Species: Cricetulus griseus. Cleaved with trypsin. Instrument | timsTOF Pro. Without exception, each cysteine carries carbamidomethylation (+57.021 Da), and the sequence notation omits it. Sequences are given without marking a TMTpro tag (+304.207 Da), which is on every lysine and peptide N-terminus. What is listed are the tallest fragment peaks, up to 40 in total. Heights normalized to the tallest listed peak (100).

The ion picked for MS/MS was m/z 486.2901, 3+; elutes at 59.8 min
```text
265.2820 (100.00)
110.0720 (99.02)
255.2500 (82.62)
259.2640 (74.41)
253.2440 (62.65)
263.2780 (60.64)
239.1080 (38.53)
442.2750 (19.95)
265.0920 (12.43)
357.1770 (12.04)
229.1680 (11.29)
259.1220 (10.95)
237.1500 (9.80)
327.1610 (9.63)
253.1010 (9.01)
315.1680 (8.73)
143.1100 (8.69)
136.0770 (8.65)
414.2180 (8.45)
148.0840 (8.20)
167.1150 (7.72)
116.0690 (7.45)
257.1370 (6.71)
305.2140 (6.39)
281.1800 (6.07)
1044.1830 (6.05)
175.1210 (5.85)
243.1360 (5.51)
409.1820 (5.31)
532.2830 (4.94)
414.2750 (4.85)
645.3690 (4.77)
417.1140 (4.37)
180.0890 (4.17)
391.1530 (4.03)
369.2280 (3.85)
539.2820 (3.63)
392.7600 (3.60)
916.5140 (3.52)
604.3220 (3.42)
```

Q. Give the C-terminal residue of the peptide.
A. Arginine, written R.

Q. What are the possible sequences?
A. HVTGIITQGAR (98%)

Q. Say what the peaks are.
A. 110.07 (H immonium); 442.28 (b1); 305.21 (tag ion); 175.12 (y1); 532.28 (y5); 414.28 (a1); 645.37 (y6); 916.51 (y9)

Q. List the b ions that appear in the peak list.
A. b1.